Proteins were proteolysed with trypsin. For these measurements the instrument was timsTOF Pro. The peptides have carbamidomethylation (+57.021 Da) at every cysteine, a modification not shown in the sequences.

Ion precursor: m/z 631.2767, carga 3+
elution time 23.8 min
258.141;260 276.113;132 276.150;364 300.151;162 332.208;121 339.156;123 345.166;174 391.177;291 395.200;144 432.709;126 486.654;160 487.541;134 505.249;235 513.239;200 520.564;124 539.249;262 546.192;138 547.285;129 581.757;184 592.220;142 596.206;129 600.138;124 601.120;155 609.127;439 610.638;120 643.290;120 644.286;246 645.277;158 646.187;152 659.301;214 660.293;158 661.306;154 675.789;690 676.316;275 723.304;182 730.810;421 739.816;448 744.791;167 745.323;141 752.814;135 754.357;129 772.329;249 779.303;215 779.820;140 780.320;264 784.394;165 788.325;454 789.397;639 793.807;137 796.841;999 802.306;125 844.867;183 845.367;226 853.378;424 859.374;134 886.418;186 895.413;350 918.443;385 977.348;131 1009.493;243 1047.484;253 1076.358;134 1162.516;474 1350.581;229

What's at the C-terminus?
Lysine (K).

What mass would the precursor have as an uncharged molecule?
Mass (neutral) 1890.808 Da, computed as (m/z − 1.00728) × 3.

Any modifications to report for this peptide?
No modifications to list.

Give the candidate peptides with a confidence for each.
{"DAINQGMDEELERDEK": "almost certain, 99%"}

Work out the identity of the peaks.
m/z 276.15: y2
m/z 391.18: y3
m/z 547.29: y4
m/z 676.32: y5
m/z 789.40: y6
m/z 395.20: y6 2+
m/z 918.44: y7
m/z 1047.48: y8
m/z 1162.52: y9
m/z 581.76: y9 2+
m/z 1350.58: y11
m/z 675.79: y11 2+
m/z 739.82: y12 2+
m/z 796.84: y13 2+
m/z 853.38: y14 2+
m/z 300.15: b3
m/z 258.14: y2-H2O
m/z 659.30: y5-NH3
m/z 730.81: y12-H2O 2+
m/z 788.33: y13-NH3 2+
m/z 844.87: y14-NH3 2+
m/z 845.37: y14-NH3 2+ iso1

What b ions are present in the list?
b3.

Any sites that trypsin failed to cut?
1 skipped, after R13.